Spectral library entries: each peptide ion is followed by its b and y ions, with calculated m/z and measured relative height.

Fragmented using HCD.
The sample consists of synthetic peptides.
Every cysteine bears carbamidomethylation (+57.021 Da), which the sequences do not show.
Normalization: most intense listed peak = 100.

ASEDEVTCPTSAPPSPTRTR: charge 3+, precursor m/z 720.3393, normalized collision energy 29
```text
(159.076,6) <b2>
(288.119,1) <b3>
(403.146,6) <b4>
(407.730,1) <y7++>
(456.257,10) <y8++>
(491.775,2) <y9++>
(532.189,6) <b5>
(535.291,1) <y10++>
(585.815,2) <y11++>
(631.257,3) <b6>
(634.341,43) <y12++>
(714.357,29) <y13++>
(764.880,100) <y14++>
(814.415,44) <y15++>
(878.936,24) <y16++>
(911.506,2) <y8>
(936.449,37) <y17++>
(992.949,3) <b19++>
(1000.971,16) <y18++>
(1044.487,4) <y19++>
```

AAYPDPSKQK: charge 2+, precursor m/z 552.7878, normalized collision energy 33
```text
(143.081,9) <b2>
(147.113,9) <y1>
(275.171,4) <y2>
(294.179,4) <y5++>
(306.145,7) <b3>
(351.693,2) <y6++>
(400.219,47) <y7++>
(403.266,4) <y3>
(481.751,32) <y8++>
(490.298,4) <y4>
(587.351,98) <y5>
(702.378,16) <y6>
(799.431,100) <y7>
(962.494,10) <y8>
```

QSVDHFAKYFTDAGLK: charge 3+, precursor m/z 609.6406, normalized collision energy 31
```text
(147.113,51) <y1>
(216.098,12) <b2>
(260.197,14) <y2>
(315.166,3) <b3>
(317.218,18) <y3>
(376.203,3) <y7++>
(388.255,80) <y4>
(457.735,7) <y8++>
(503.282,23) <y5>
(557.301,7) <y10++>
(630.835,12) <y11++>
(699.364,34) <y12++>
(720.333,3) <b12++>
(751.398,100) <y7>
(756.878,16) <y13++>
(785.358,18) <b7>
(806.412,26) <y14++>
(840.904,3) <b15++>
(849.928,34) <y15++>
(914.462,82) <y8>
(1042.557,15) <y9>
(1113.594,19) <y10>
(1260.662,3) <y11>
```

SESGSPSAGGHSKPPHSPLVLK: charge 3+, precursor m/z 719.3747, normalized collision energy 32
```text
(147.113,17) <y1>
(217.082,69) <b2>
(260.197,18) <y2>
(304.114,12) <b3>
(359.265,7) <y3>
(361.135,4) <b4>
(397.250,8) <y7++>
(448.167,8) <b5>
(494.303,29) <y9++>
(569.402,28) <y5>
(656.434,16) <y6>
(670.396,5) <y12++>
(698.907,3) <y13++>
(727.417,9) <y14++>
(762.936,13) <y15++>
(793.493,10) <y7>
(806.452,12) <y16++>
(854.978,100) <y17++>
(890.546,13) <y8>
(898.494,18) <y18++>
(927.005,21) <y19++>
(948.964,3) <b20++>
(970.521,53) <y20++>
(987.599,79) <y9>
(1005.506,3) <b21++>
(1115.693,7) <y10>
(1169.518,4) <b13>
(1202.726,10) <y11>
(1339.784,4) <y12>
(1453.827,4) <y14>
```

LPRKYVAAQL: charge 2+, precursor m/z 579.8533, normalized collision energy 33
```text
(132.102,10) <y1>
(211.144,2) <b2>
(260.160,21) <y2>
(329.705,1) <b5++>
(331.198,7) <y3>
(367.245,7) <b3>
(379.240,7) <b6++>
(402.235,3) <y4>
(414.758,17) <b7++>
(450.277,36) <b8++>
(495.340,7) <b4>
(501.303,2) <y5>
(514.306,47) <b9++>
(523.311,31) <y9++>
(658.404,17) <b5>
(757.472,46) <b6>
(828.509,66) <b7>
(899.546,100) <b8>
(948.562,2) <y8>
(1027.605,13) <b9>
(1045.615,11) <y9>
```

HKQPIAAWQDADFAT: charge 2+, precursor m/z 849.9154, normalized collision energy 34
```text
(120.066,19) <y1>
(191.103,20) <y2>
(266.161,93) <b2>
(338.171,4) <y3>
(373.719,12) <b7++>
(394.220,100) <b3>
(466.759,31) <b8++>
(491.272,6) <b4>
(530.788,34) <b9++>
(588.301,68) <b10++>
(604.357,40) <b5>
(623.820,15) <b11++>
(675.394,39) <b6>
(681.333,99) <b12++>
(746.431,64) <b7>
(754.868,9) <b13++>
(790.386,7) <b14++>
(932.510,42) <b8>
(953.400,3) <y8>
(1024.437,2) <y9>
(1060.569,12) <b9>
(1175.596,11) <b10>
(1246.633,6) <b11>
(1305.611,2) <y12>
(1361.660,29) <b12>
(1508.728,3) <b13>
```

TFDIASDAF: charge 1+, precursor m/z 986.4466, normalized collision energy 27
```text
(166.086,2) <y1>
(237.123,3) <y2>
(249.123,12) <b2>
(364.150,100) <b3>
(439.182,3) <y4>
(477.234,25) <b4>
(510.219,7) <y5>
(548.271,27) <b5>
(623.304,5) <y6>
(635.304,6) <b6>
(750.330,14) <b7>
(821.368,11) <b8>
```

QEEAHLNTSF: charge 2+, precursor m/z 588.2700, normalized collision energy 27
```text
(166.086,100) <y1>
(253.118,69) <y2>
(258.108,14) <b2>
(354.166,11) <y3>
(354.669,1) <b6++>
(387.151,4) <b3>
(411.691,11) <b7++>
(458.188,2) <b4>
(462.215,18) <b8++>
(468.209,5) <y4>
(505.731,16) <b9++>
(581.293,4) <y5>
(595.247,10) <b5>
(708.331,15) <b6>
(718.352,10) <y6>
(789.389,7) <y7>
(822.374,15) <b7>
(918.432,23) <y8>
(923.422,14) <b8>
(1010.454,12) <b9>
(1047.474,9) <y9>
```

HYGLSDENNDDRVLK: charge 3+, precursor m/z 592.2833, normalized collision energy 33
```text
(147.113,54) <y1>
(236.121,2) <b4++>
(258.187,11) <y4++>
(260.197,20) <y2>
(279.637,1) <b5++>
(301.130,100) <b2>
(315.700,10) <y5++>
(337.151,1) <b6++>
(358.151,15) <b3>
(359.265,4) <y3>
(373.214,2) <y6++>
(430.235,7) <y7++>
(471.235,29) <b4>
(487.257,10) <y8++>
(515.366,18) <y4>
(515.715,2) <b9++>
(551.778,14) <y9++>
(558.267,14) <b5>
(609.291,7) <y10++>
(630.393,26) <y5>
(652.807,20) <y11++>
(673.294,56) <b6>
(708.792,39) <b12++>
(737.860,61) <y13++>
(745.420,25) <y6>
(758.327,28) <b13++>
(802.337,29) <b7>
(814.869,18) <b14++>
(819.392,43) <y14++>
(859.463,23) <y7>
(916.380,10) <b8>
(973.506,20) <y8>
(1102.549,7) <y9>
(1145.449,5) <b10>
(1217.576,7) <y10>
(1260.476,2) <b11>
(1304.608,11) <y11>
```